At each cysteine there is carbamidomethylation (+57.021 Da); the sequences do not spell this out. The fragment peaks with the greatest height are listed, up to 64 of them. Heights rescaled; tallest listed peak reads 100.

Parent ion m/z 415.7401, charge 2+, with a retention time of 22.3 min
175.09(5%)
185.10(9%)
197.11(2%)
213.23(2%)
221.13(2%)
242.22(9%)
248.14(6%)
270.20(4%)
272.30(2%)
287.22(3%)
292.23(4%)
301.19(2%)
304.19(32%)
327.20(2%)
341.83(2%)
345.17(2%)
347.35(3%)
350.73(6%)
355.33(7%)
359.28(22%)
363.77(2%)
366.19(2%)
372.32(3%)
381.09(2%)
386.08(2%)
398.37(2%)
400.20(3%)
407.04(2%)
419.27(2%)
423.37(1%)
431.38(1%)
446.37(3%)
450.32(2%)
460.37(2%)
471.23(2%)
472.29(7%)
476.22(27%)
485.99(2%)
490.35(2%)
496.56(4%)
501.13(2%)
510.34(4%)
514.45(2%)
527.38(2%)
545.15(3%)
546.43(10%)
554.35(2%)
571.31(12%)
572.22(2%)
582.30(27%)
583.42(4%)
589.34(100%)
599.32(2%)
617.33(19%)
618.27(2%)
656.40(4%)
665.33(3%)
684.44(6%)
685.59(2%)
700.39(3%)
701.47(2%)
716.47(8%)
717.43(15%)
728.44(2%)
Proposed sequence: LKLGDER
Chance of being right: 0.70
Other possibilities: LKIGDER, probability 0.30
Precursor neutral mass: 829.466 Da
Fragment ions (best match):
175.09 y1
304.19 y2
419.27 y3
476.22 y4
589.34 y5
717.43 y6
359.28 y6 2+
242.22 b2
355.33 b3
527.38 b5
656.40 b6
287.22 y2-NH3
571.31 y5-H2O
700.39 y6-NH3
510.34 b5-NH3
572.22 y5-H2O iso1
701.47 y6-NH3 iso1

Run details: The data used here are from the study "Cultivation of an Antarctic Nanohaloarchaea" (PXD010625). The sample: run type: fraction series; organism: Candidatus Nanohaloarchaeum antarcticus with Halorubrum lacusprofundi (enrichment co-culture); material: cells (whole cell protein extract); extract: SDS-PAGE gel slice, in-gel trypsin digest; fraction: gel slice below 52 kDa. The proteins underwent trypsin digestion. Data acquired on Orbitrap Fusion Lumos. Fragment m/z values are accurate only to about 0.5.